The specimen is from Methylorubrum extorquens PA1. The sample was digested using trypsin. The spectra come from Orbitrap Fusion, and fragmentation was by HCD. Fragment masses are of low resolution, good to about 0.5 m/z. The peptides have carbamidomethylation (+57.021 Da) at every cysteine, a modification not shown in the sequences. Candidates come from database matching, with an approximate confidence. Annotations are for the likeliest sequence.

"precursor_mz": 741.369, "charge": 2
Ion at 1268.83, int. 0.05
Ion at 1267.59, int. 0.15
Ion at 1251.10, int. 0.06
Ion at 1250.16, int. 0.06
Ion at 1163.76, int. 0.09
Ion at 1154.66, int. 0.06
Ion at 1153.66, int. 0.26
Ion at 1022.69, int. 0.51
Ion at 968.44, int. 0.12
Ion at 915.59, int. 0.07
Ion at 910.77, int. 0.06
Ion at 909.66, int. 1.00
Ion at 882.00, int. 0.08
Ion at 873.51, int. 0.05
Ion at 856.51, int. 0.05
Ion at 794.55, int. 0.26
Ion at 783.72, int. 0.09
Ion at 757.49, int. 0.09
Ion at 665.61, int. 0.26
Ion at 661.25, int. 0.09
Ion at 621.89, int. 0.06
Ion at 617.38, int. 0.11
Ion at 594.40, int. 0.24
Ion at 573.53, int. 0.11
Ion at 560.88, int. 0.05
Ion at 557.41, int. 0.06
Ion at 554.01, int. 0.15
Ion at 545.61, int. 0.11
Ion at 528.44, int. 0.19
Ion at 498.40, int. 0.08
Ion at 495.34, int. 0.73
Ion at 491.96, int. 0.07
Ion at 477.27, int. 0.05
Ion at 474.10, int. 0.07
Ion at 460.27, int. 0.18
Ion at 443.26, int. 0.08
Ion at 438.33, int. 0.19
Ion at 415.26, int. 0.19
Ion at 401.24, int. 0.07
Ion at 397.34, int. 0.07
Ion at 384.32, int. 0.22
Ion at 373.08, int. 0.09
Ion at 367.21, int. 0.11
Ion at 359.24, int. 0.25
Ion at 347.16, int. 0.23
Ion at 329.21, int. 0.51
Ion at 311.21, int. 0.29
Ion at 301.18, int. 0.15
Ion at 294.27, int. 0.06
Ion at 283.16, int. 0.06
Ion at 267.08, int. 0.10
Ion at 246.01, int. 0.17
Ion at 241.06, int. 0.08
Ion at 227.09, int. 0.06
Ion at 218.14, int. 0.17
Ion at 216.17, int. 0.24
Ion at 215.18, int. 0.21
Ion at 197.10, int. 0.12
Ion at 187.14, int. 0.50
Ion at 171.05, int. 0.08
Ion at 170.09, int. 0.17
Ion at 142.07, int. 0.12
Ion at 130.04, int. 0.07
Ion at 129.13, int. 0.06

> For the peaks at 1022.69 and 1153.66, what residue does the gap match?
The peaks are 130.97 apart, matching methionine (M) with residue mass 131.04.

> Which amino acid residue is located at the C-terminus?
Lysine [K].

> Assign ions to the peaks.
m/z 294.27: y2
m/z 438.33: y4
m/z 495.34: y5
m/z 594.40: y6
m/z 794.55: y8
m/z 909.66: y9
m/z 1022.69: y10
m/z 1153.66: y11
m/z 1267.59: y12
m/z 215.18: b2
m/z 329.21: b3
m/z 460.27: b4
m/z 573.53: b5
m/z 129.13: y1-18
m/z 477.27: y5-18
m/z 197.10: b2-18
m/z 311.21: b3-18
m/z 443.26: b4-17
m/z 187.14: a2
m/z 301.18: a3
m/z 910.77: y9 M+1
m/z 1154.66: y11 M+1

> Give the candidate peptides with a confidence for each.
ITNMLDEAVGGSFK (99%)

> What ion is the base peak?
m/z 909.66 is due to y9, that is, the last 9 residues (DEAVGGSFK), charge 1+.

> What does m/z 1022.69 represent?
It is y10 at m/z 1022.69: the last 10 residues (LDEAVGGSFK), charge 1+.

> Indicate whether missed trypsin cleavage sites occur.
The peptide contains none.

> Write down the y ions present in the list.
y2, y4, y5, y6, y8, y9, y10, y11 and y12.